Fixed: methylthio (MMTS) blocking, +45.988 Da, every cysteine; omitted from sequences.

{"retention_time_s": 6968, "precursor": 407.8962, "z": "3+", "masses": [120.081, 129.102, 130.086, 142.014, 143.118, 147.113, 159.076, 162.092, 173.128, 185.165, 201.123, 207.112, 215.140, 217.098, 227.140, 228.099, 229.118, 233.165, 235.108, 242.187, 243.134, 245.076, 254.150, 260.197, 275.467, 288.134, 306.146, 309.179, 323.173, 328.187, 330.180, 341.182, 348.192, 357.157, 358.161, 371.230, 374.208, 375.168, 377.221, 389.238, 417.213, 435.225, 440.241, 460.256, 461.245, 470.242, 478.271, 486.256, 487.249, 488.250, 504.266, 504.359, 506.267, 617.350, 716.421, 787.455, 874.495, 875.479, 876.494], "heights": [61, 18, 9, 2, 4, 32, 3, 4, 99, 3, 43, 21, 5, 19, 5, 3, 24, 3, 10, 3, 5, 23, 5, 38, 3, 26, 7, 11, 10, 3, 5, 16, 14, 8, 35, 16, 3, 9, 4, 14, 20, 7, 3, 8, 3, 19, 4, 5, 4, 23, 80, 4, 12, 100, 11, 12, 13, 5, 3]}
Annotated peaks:
* 147.113 = y1 +K
* 260.197 = y2 +L
* 389.238 = y3 +E
* 504.266 = y4 +D
* 617.350 = y5 +L
* 309.179 = y5++
* 716.421 = y6 +V
* 787.455 = y7 +A
* 874.495 = y8 +S
* 201.123 = b2 +SI
* 348.192 = b3 +F
* 435.225 = b4 +S
* 506.267 = b5 +A
* 129.102 = y1-H2O
* 130.086 = y1-NH3
* 242.187 = y2-H2O
* 371.230 = y3-H2O
* 486.256 = y4-H2O
* 330.180 = b3-H2O
* 417.213 = b4-H2O
* 488.250 = b5-H2O
* 173.128 = a2
* 159.076 = internal SA
* 207.112 = internal FS-CO
* 215.140 = internal EL-CO
* 217.098 = internal FS-H2O
* 229.118 = internal LD
* 235.108 = internal FS
* 243.134 = internal EL
* 245.076 = internal DE
* 288.134 = internal FSA-H2O
* 306.146 = internal FSA
* 328.187 = internal VLD
* 358.161 = internal LDE
* 120.081 = immonium F
Top candidate: SIFSAVLDELK
Match confidence: 99%
PTMs: none
Molecular formula: C56H92N12O18
Theoretical neutral mass: 1220.6653 Da
Error: +1.2 ppm
Matched intensity: 86%
Cleavages seen: 9 of 10
Taxon: Rattus norvegicus

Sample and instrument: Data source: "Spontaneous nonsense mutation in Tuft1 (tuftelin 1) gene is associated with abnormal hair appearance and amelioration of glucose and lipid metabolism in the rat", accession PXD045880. Taxonomy: Rattus norvegicus. Conditions of this sample: strain: BXH6 recombinant inbred; material: liver; genotype: wild type. The peptides result from digestion with trypsin. Run on Orbitrap Exploris 480, fragmented with HCD.